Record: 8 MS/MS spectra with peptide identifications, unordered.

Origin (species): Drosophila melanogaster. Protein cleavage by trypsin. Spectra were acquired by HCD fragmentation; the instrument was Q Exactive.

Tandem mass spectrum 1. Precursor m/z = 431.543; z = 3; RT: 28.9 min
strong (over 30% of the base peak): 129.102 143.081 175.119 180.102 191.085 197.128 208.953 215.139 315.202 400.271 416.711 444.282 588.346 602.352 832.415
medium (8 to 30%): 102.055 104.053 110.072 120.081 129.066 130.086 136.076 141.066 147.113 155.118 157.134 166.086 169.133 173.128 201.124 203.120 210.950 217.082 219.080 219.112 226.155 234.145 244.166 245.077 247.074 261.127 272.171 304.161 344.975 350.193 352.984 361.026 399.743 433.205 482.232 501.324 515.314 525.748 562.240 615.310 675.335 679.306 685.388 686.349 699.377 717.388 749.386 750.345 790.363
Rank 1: ELSMDESTPKR, 99%
Matched intensity: 23%
Protein's organism: Drosophila melanogaster
Fragment matches:
* 175.12 = y1
* 400.27 = y3
* 588.35 = y5
* 717.39 = y6
* 832.42 = y7
* 416.71 = y7²⁺
* 482.23 = y8²⁺
* 525.75 = y9²⁺
* 699.38 = y6-H2O
* 350.19 = y6-H2O²⁺
* 102.06 = a1
* 215.14 = a2
* 104.05 = imm. M

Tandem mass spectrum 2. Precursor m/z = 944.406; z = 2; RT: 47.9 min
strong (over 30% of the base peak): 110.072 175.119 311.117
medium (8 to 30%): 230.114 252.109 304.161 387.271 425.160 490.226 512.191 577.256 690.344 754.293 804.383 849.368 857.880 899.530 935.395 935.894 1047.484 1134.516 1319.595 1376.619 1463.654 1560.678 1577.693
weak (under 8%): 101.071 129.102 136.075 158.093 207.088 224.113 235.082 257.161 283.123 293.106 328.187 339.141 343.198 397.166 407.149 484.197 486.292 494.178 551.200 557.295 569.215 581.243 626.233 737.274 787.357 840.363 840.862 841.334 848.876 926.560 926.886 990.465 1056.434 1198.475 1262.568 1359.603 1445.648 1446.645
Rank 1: [+42.0106]-MHNSGGQSGWNLSGEER, 99%
Matched intensity: 85%
Protein's organism: Drosophila melanogaster
Fragment matches:
* 175.12 = y1
* 304.16 = y2
* 490.23 = y4
* 577.26 = y5
* 690.34 = y6
* 804.38 = y7
* 990.47 = y8
* 1047.48 = y9
* 1134.52 = y10
* 1262.57 = y11
* 1319.60 = y12
* 1376.62 = y13
* 1463.65 = y14
* 1577.69 = y15
* 857.88 = y16²⁺
* 311.12 = b2
* 425.16 = b3
* 512.19 = b4
* 569.22 = b5
* 626.23 = b6
* 754.29 = b7
* 1198.48 = b11
* 158.09 = y1-NH3
* 787.36 = y7-NH3
* 1359.60 = y13-NH3
* 1445.65 = y14-H2O
* 1560.68 = y15-NH3
* 848.88 = y16-H2O²⁺
* 849.37 = y16-NH3²⁺
* 293.11 = b2-H2O
* 407.15 = b3-H2O
* 494.18 = b4-H2O
* 551.20 = b5-H2O
* 737.27 = b7-NH3
* 283.12 = a2
* 397.17 = a3
* 484.20 = a4
* 935.40 = precursor-H2O²⁺
* 935.89 = precursor-NH3²⁺
* 224.11 = internal-HN-CO
* 252.11 = internal-HN
* 339.14 = internal-HNS
* 101.07 = imm. Q
* 110.07 = imm. H
* 1446.65 = y14-H2O isotope

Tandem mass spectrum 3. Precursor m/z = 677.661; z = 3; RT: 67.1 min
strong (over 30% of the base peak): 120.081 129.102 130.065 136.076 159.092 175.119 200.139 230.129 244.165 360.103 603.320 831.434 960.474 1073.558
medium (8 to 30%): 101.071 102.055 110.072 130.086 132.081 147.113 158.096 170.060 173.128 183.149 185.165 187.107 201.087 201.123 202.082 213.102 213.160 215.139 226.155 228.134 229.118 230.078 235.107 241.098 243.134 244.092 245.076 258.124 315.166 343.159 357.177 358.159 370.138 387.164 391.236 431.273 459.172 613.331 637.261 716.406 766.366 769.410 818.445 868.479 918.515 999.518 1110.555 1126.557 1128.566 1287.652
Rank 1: WAEIDEDVIEDLGDQKR, 99%
Matched intensity: 36%
Protein's organism: Drosophila melanogaster
Fragment matches:
* 175.12 = y1
* 431.27 = y3
* 603.32 = y5
* 716.41 = y6
* 831.43 = y7
* 960.47 = y8
* 1073.56 = y9
* 1287.65 = y11
* 766.37 = y13²⁺
* 258.12 = b2
* 387.16 = b3
* 230.13 = a2
* 358.16 = internal-EID
* 360.10 = internal-DED
* 459.17 = internal-DEDV
* 101.07 = imm. Q
* 102.06 = imm. E
* 159.09 = imm. W

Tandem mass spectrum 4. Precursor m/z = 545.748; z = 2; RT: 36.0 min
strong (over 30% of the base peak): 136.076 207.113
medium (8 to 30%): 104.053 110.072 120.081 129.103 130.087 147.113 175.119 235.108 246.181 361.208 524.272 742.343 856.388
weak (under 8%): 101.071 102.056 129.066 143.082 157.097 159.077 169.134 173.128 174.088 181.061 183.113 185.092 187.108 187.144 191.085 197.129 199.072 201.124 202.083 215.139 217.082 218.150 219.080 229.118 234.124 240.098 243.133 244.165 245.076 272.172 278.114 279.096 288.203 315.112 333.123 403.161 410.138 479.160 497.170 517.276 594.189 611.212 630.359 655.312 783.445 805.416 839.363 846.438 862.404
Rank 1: AYNSMYDVK, 99%
Matched intensity: 68%
Protein's organism: Drosophila melanogaster
Fragment matches:
* 147.11 = y1
* 246.18 = y2
* 361.21 = y3
* 524.27 = y4
* 655.31 = y5
* 742.34 = y6
* 856.39 = y7
* 235.11 = b2
* 129.10 = y1-H2O
* 130.09 = y1-NH3
* 839.36 = y7-NH3
* 207.11 = a2
* 174.09 = internal-NS-CO
* 191.09 = internal-SM-CO
* 202.08 = internal-NS
* 219.08 = internal-SM
* 278.11 = internal-YN
* 279.10 = internal-YD
* 315.11 = internal-NSM-H2O
* 333.12 = internal-NSM
* 410.14 = internal-MYD
* 497.17 = internal-SMYD
* 104.05 = imm. M
* 136.08 = imm. Y

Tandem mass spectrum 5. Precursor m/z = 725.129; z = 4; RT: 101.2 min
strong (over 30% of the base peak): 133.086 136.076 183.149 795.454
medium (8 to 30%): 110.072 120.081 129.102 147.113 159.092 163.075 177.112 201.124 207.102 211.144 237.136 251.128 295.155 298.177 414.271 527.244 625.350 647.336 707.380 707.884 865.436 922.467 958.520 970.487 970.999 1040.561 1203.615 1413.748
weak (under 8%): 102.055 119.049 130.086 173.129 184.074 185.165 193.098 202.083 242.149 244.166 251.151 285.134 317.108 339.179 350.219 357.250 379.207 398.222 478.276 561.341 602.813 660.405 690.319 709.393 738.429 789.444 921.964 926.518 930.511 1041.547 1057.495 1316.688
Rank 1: VHLQFLGYPISNDPLYNHEVFGPLK, 99%
Matched intensity: 76%
Protein's organism: Drosophila melanogaster
Fragment matches:
* 147.11 = y1
* 357.25 = y3
* 414.27 = y4
* 561.34 = y5
* 660.41 = y6
* 789.44 = y7
* 926.52 = y8
* 1040.56 = y9
* 1203.62 = y10
* 1316.69 = y11
* 1413.75 = y12
* 707.38 = y12²⁺
* 865.44 = y15²⁺
* 921.96 = y16²⁺
* 970.49 = y17²⁺
* 647.34 = y17³⁺
* 237.14 = b2
* 350.22 = b3
* 478.28 = b4
* 625.35 = b5
* 738.43 = b6
* 795.45 = b7
* 398.22 = b7²⁺
* 958.52 = b8
* 129.10 = y1-H2O
* 130.09 = y1-NH3
* 173.13 = internal-IS-CO
* 183.15 = internal-PI-CO
* 201.12 = internal-IS
* 202.08 = internal-SN
* 211.14 = internal-PI
* 242.15 = internal-LQ
* 251.15 = internal-HL
* 298.18 = internal-PIS
* 317.11 = internal-SND
* 379.21 = internal-HLQ
* 527.24 = internal-PISND
* 102.06 = imm. E
* 110.07 = imm. H
* 120.08 = imm. F
* 136.08 = imm. Y
* 707.88 = y12²⁺ isotope
* 922.47 = y16²⁺ isotope

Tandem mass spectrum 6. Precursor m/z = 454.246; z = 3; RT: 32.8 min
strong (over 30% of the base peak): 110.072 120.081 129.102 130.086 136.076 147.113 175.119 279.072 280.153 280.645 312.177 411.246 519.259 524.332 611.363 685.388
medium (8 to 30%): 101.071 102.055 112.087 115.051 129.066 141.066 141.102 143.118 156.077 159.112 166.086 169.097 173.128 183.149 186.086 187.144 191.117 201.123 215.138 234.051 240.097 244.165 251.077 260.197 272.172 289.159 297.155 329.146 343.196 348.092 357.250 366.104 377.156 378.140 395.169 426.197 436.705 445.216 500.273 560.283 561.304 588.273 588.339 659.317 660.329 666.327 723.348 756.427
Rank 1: QEHPIAPAQEIK, 99%
Matched intensity: 34%
Protein's organism: Drosophila melanogaster
Fragment matches:
* 147.11 = y1
* 260.20 = y2
* 588.34 = y5
* 685.39 = y6
* 343.20 = y6²⁺
* 756.43 = y7
* 395.17 = b3
* 129.10 = y1-H2O
* 130.09 = y1-NH3
* 500.27 = y4-NH3
* 240.10 = b2-H2O
* 377.16 = b3-H2O
* 378.14 = b3-NH3
* 588.27 = b5-NH3
* 659.32 = b6-NH3
* 101.07 = a1
* 297.16 = internal-PAQ
* 329.15 = internal-AQE
* 426.20 = internal-PAQE
* 102.06 = imm. E
* 110.07 = imm. H

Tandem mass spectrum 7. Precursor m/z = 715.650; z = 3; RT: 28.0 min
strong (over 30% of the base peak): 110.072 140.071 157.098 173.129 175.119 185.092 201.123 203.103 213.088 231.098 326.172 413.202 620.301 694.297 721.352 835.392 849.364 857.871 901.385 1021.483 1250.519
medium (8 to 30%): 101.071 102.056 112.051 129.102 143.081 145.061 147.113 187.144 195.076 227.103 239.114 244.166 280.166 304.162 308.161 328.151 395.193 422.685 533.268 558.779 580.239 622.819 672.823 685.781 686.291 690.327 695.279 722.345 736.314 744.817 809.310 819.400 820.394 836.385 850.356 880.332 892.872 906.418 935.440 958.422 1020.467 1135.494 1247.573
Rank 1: ETLSPETHDDNANTSTQER, 99%
Matched intensity: 65%
Protein's organism: Drosophila melanogaster
Fragment matches:
* 175.12 = y1
* 304.16 = y2
* 533.27 = y4
* 620.30 = y5
* 721.35 = y6
* 835.39 = y7
* 1020.47 = y9
* 1135.49 = y10
* 1250.52 = y11
* 694.30 = y12²⁺
* 744.82 = y13²⁺
* 857.87 = y15²⁺
* 901.39 = y16²⁺
* 231.10 = b2
* 685.78 = y12-NH3²⁺
* 736.31 = y13-NH3²⁺
* 892.87 = y16-NH3²⁺
* 213.09 = b2-H2O
* 326.17 = b3-H2O
* 413.20 = b4-H2O
* 102.06 = a1
* 203.10 = a2
* 157.10 = internal-SP-CO
* 173.13 = internal-LS-CO
* 185.09 = internal-SP
* 201.12 = internal-LS
* 227.10 = internal-PE
* 239.11 = internal-TH
* 328.15 = internal-PET
* 580.24 = internal-PETHD
* 101.07 = imm. Q
* 110.07 = imm. H

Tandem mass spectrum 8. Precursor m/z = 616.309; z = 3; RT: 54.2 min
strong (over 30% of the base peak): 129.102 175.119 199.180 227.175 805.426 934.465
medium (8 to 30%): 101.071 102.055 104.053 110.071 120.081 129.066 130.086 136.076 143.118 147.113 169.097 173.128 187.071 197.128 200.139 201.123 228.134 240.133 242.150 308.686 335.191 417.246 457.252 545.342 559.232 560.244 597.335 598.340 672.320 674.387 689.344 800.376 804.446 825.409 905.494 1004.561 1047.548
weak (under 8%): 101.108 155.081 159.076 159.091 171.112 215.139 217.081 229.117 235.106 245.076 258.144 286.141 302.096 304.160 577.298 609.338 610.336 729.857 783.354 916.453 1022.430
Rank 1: KEDADLQLEMEKLER, 99%
Matched intensity: 33%
Fragment matches:
* 175.12 = y1
* 304.16 = y2
* 417.25 = y3
* 545.34 = y4
* 674.39 = y5
* 805.43 = y6
* 934.47 = y7
* 1047.55 = y8
* 258.14 = b2
* 559.23 = b5
* 672.32 = b6
* 800.38 = b7
* 916.45 = y7-H2O
* 240.13 = b2-H2O
* 783.35 = b7-NH3
* 101.11 = a1
* 302.10 = internal-DAD
* 101.07 = imm. Q
* 102.06 = imm. E
* 104.05 = imm. M